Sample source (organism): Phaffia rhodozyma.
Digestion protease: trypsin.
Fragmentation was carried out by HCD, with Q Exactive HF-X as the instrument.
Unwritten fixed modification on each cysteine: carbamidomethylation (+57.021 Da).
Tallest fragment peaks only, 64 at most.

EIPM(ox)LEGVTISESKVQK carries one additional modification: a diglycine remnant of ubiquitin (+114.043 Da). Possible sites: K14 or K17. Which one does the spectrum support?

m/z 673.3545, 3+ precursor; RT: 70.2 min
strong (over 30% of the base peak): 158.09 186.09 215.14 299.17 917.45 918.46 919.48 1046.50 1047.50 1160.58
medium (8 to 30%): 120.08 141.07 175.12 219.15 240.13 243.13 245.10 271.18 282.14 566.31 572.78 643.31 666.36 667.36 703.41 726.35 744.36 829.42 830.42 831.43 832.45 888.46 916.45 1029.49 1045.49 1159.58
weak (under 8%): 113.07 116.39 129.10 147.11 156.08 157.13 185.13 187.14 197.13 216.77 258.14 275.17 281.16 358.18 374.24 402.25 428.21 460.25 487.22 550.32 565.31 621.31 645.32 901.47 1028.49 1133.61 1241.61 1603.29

There is a fit between y1 at 147.11, y2 at 275.17 and y3 at 374.24 and K14, and none between y1 at 147.11, y2 at 275.17 and y3 at 374.24 and K17. K14 is the modified position, so the peptide reads EIPM(ox)LEGVTISESK(gg)VQK.

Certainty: 99%
Labelled peaks: 129.10 -> y1-H2O, 147.11 -> y1, 215.14 -> a2, 243.13 -> b2, 258.14 -> y2-NH3, 275.17 -> y2, 374.24 -> y3, 460.25 -> y7^2, 487.22 -> b4, 703.41 -> y5, 831.43 -> y14-NH3^2, 832.45 -> y6, 888.46 -> y15^2, 901.47 -> y7-H2O, 919.48 -> y7, 1133.61 -> y9
Apparently also in the isolation window: NALESYTYNLR (2+), giving 175.12 -> y1, 186.09 -> b2, 299.17 -> b3, 402.25 -> y3, 428.21 -> b4, 565.31 -> y4, 666.36 -> y5, 829.42 -> y6, 916.45 -> y7, 1045.49 -> y8